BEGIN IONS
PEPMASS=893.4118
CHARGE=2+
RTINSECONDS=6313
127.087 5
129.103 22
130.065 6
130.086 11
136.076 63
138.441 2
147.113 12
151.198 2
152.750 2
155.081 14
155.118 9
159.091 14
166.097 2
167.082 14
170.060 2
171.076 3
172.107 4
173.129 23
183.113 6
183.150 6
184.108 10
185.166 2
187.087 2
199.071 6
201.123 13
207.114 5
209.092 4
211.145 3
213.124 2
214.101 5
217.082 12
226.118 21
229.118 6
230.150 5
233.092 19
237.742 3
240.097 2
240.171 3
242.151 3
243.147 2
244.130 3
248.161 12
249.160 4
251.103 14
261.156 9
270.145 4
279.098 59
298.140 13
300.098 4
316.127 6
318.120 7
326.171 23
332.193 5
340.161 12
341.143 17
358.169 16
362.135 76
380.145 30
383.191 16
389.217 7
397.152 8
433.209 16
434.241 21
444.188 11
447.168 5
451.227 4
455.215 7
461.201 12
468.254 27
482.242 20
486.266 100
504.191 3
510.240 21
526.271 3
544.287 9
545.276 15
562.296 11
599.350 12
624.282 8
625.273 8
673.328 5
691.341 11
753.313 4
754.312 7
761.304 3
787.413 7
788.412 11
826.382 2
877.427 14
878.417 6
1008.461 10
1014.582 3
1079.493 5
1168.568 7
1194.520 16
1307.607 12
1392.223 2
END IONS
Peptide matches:
- YDTVIDAMWEQWTK (prob. 0.99)
Modifications: none; Calculated mass: 1784.8080 Da; Precursor error: +0.6 ppm; Matched intensity: 42%; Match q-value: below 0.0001; Protein's organism: Priestia megaterium; Measured neutral mass: 1784.809 Da
Fragment ions: 147.113 y1; 248.161 y2; 434.241 y3; 562.296 y4; 691.341 y5; 877.427 y6; 1008.461 y7; 1079.493 y8; 1194.520 y9; 1307.607 y10; 279.098 b2; 380.145 b3; 129.103 y1-H2O; 130.086 y1-NH3; 230.150 y2-H2O; 544.287 y4-H2O; 545.276 y4-NH3; 673.328 y5-H2O; 362.135 b3-H2O; 461.201 b4-H2O; 251.103 a2; 444.188 int(WEQ); 447.168 int(MWE); 504.191 int(DAMW); 136.076 immonium Y; 159.091 immonium W
Likely co-fragmented peptide: QMGPLDELIGMLPGANK/2 at m/z 892.46, with 261.156 y2; 332.193 y3; 389.217 y4; 486.266 y5; 599.350 y6; 787.413 y8

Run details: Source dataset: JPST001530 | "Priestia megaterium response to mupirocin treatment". In terms of species, the sample is from Priestia megaterium NBRC 15308 = ATCC 14581. Experimental condition: strain: NBRC 15308 (ATCC 14581). The sample was digested using trypsin. Which instrument? Q Exactive.